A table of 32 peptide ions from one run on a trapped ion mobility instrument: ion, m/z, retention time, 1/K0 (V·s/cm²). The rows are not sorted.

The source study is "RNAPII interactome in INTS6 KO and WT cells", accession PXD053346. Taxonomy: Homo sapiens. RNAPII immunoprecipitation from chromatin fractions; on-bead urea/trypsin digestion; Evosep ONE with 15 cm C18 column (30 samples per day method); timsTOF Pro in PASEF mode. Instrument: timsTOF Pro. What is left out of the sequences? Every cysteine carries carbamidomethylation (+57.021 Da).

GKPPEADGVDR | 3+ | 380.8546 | 6.6 min | 0.711
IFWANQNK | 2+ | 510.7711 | 13.4 min | 0.852
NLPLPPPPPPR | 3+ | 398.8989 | 24.4 min | 0.770
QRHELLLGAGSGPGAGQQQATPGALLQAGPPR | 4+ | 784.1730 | 26.3 min | 0.937
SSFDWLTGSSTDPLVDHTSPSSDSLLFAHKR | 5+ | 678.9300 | 33.5 min | 0.909
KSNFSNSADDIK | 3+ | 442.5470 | 9.6 min | 0.721
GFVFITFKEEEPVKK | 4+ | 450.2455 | 27.6 min | 0.762
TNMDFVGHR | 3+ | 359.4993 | 14.1 min | 0.687
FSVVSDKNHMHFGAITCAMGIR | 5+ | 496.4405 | 27.6 min | 0.843
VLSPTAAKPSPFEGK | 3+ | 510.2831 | 16.6 min | 0.848
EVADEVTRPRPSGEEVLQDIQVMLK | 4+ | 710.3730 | 37.3 min | 0.962
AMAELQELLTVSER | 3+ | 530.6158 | 38.4 min | 0.815
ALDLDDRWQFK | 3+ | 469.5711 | 27.4 min | 0.748
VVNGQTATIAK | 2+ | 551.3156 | 9.9 min | 0.841
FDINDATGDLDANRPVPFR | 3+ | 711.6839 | 30.4 min | 0.899
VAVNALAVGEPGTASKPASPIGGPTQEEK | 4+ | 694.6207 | 23.3 min | 0.961
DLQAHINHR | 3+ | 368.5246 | 8.2 min | 0.658
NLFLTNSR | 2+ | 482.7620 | 21.7 min | 0.836
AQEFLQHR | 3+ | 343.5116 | 10.8 min | 0.664
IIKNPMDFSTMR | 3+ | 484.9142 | 24.5 min | 0.800
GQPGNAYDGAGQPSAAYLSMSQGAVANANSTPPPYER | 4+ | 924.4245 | 28.9 min | 1.079
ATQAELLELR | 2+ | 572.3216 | 25.1 min | 0.884
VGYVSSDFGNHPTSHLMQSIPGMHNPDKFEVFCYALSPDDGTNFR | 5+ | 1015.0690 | 34.8 min | 1.094
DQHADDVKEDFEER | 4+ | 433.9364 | 13.3 min | 0.752
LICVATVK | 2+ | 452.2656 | 18.4 min | 0.788
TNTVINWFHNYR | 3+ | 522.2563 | 28.8 min | 0.796
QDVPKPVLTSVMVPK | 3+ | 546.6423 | 26.2 min | 0.766
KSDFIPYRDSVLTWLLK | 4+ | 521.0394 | 40.1 min | 0.796
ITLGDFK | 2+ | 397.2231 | 24.0 min | 0.728
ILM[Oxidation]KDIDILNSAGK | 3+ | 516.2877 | 23.3 min | 0.802
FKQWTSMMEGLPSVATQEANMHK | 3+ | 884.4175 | 36.0 min | 0.933
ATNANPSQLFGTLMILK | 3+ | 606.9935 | 42.6 min | 0.874